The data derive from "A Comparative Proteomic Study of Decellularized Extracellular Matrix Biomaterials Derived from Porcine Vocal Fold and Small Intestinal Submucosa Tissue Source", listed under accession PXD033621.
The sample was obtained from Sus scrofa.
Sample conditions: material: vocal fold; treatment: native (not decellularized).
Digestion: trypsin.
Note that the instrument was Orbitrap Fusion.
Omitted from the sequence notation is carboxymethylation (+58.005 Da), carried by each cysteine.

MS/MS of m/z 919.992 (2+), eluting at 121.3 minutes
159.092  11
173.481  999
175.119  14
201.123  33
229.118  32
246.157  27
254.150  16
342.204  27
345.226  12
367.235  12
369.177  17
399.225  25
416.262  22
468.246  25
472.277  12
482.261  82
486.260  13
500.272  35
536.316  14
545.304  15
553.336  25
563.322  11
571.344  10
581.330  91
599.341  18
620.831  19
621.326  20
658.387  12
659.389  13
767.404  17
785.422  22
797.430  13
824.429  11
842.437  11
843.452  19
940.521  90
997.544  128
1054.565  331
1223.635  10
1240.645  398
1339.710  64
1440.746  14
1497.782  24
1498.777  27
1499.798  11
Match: DLLGTVWGGPANLEAVAR
Certainty: 99%
PTMs: none
Matched intensity: 58%
Bonds covered: 14 of 17
Organism: Sus scrofa
Measured neutral mass: 1837.969 Da
Stretches of unproven order: D1-L2, P10-N12
Identified fragments: 159.092 imm W; 175.119 y1; 201.123 a2; 229.118 b2; 246.157 y2; 342.204 b3; 345.226 y3; 399.225 b4; 416.262 y4; 472.277 a5; 482.261 b5-H2O; 500.272 b5; 545.304 y5; 571.344 a6; 581.330 b6-H2O; 599.341 b6; 620.831 y12++; 658.387 y6; 767.404 b7-H2O; 785.422 b7; 797.430 y16-NH3++; 824.429 b8-H2O; 842.437 b8; 940.521 y9; 997.544 y10; 1054.565 y11; 1240.645 y12; 1339.710 y13; 1440.746 y14; 1497.782 y15; 1498.777 y15 13C